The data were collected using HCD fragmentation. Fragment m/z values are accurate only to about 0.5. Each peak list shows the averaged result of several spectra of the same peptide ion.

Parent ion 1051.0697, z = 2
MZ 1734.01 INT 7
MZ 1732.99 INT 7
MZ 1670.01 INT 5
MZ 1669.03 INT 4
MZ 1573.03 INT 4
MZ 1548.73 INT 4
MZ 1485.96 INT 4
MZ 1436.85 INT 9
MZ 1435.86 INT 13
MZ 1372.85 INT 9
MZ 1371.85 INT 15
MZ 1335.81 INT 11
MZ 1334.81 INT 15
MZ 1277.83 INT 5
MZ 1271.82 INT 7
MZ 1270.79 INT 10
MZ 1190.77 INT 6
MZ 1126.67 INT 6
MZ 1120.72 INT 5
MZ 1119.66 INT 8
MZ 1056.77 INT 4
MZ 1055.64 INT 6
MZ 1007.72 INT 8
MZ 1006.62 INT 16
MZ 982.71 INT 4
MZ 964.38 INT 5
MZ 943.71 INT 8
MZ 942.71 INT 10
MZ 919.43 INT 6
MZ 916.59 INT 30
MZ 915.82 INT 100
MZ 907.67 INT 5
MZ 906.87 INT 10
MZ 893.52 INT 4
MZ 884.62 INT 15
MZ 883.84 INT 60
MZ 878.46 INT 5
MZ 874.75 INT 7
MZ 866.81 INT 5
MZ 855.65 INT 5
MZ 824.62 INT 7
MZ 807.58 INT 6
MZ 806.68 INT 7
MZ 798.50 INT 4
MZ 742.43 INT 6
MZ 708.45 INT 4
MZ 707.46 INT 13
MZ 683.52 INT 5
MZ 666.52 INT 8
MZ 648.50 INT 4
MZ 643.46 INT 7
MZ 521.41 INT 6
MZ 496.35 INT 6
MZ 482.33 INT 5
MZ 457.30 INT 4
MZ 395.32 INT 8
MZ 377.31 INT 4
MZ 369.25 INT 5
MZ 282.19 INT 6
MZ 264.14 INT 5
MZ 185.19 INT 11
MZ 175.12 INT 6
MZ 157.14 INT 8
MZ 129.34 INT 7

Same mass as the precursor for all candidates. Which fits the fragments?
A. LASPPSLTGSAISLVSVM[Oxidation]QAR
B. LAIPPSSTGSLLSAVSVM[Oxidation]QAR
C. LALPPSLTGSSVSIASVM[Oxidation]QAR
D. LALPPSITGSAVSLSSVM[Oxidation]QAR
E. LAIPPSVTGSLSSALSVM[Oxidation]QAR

A, peptide LASPPSLTGSAISLVSVM[Oxidation]QAR. Matched ions (b and y): 20 for A, 13 for B, 5 for C, 6 for D and 5 for E.

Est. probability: 99%
Explained peaks: 915.82 -> y18^2+; 1006.62 -> y9; 1334.81 -> y13; 707.46 -> y6; 1435.86 -> y14; 1335.81 -> y13 M+1; 185.19 -> b2; 1436.85 -> y14 M+1; 157.14 -> y1-18 or a2; 1119.66 -> y10; 1007.72 -> y9 M+1; 666.52 -> b7; 1732.99 -> y17; 1734.01 -> y17 M+1; 824.62 -> b9; 175.12 -> y1; 1190.77 -> y11; 521.41 -> y4; 1120.72 -> y10 M+1; 369.25 -> b4; 648.50 -> b7-18; 708.45 -> y6 M+1; 893.52 -> b10-18; 982.71 -> b11